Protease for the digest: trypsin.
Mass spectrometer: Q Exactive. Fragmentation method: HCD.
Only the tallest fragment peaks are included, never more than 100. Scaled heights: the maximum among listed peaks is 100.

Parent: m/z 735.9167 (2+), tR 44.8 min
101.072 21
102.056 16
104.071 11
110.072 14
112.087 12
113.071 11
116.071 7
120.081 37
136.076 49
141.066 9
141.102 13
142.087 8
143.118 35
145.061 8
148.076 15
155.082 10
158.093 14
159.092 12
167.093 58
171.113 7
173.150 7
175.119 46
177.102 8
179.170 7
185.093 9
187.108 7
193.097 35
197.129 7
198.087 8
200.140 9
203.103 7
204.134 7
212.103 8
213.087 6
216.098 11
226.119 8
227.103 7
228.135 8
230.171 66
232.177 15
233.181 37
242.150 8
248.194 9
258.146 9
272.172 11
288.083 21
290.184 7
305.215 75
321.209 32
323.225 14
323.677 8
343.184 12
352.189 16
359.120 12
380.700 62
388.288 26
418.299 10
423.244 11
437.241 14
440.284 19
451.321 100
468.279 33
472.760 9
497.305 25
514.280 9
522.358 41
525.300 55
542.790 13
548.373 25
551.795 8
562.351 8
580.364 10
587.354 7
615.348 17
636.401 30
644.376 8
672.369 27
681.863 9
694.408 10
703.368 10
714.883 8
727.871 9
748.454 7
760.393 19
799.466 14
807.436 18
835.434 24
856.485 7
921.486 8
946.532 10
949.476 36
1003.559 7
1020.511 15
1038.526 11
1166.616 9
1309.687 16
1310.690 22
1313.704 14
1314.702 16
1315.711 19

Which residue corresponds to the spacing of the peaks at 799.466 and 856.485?
Here the gap is 57.019, a match for glycine (G) with its residue mass of 57.021.

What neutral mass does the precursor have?
Mass (neutral) 1469.819 Da, computed as (m/z − 1.00728) × 2.

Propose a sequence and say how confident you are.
{"(tmtpro)-YFGYGQK(tmtpro)": "very likely, 95%"}

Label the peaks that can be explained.
y(1) at 451.32, y(3) at 636.40, y(4) at 799.47, y(5) at 856.49, y(6) at 1003.56, b(1) at 468.28, b(2) at 615.35, b(3) at 672.37, b(4) at 835.43, b(6) at 1020.51, y(2)-NH3 at 562.35, a(1) at 440.28, a(2) at 587.35, a(3) at 644.38, a(4) at 807.44, imm(Q) at 101.07, imm(F) at 120.08, imm(Y) at 136.08, tag ion at 305.22